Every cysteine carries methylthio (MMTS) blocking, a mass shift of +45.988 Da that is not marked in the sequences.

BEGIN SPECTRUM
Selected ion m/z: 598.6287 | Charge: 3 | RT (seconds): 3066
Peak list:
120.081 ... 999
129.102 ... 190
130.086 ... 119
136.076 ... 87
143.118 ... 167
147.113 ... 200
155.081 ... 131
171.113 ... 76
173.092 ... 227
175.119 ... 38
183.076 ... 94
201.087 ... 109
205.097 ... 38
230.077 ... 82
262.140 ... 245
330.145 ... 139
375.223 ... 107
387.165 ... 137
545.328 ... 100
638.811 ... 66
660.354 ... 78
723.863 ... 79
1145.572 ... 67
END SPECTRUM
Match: EAFGIMDQNKDGIIDK
P(correct): 99%
Runners-up: nothing close
Modifications: none | Chemical formula: C77H124N20O27S | Precursor error: -1.3 ppm | Matched intensity: 91% | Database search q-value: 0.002 | Order not shown by the fragments: E1-A2, G4-I5, D7-K10, G12-I13
Ions assigned: immonium F = 120.081 | y(1)-H2O = 129.102 | y(1)-NH3 = 130.086 | GI-CO internal = 143.118 | y(1) = 147.113 | GI internal = 171.113 | a(2) = 173.092 | b(2)-H2O = 183.076 | b(2) = 201.087 | FG internal = 205.097 | y(2) = 262.140 | b(3)-H2O = 330.145 | y(3) = 375.223 | b(4)-H2O = 387.165 | y(5) = 545.328 | y(11)^2 = 638.811 | y(6) = 660.354 | y(13)^2 = 723.863 | y(10) = 1145.572

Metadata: The study covers Caenorhabditis elegans and Homo sapiens. Digestion: trypsin. Note that fragmentation was by HCD.